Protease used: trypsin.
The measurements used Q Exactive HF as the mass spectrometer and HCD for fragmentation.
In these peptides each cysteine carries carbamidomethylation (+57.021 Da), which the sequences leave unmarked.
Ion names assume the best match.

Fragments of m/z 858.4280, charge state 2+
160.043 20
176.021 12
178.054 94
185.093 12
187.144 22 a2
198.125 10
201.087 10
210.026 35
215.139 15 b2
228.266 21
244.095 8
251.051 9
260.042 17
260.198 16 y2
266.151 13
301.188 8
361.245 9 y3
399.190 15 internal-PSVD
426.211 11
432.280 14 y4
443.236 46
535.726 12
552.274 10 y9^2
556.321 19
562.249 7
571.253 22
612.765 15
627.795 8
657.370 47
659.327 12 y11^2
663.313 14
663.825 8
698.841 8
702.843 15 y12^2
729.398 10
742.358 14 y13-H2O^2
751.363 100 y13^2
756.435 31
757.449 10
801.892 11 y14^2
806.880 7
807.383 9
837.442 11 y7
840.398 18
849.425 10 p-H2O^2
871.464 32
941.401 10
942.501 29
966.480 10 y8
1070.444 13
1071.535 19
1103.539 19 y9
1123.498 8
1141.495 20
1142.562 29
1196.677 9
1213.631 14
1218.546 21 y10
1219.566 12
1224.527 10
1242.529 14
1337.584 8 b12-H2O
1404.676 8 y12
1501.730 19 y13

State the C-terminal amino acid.
It is lysine (K).

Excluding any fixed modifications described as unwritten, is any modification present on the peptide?
No.

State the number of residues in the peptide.
15 residues in total.

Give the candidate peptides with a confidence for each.
LTPSVDHEEFEATIK (near certain)

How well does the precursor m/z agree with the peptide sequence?
theoretical_mz=858.4280; error=0.0 ppm.

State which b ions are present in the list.
b2.

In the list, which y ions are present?
y2, y3, y4, y7, y8, y9, y10, y11, y12, y13 and y14.

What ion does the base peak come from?
The signal at m/z 751.363 is annotated y13^2: the last 13 residues (PSVDHEEFEATIK), charge 2+.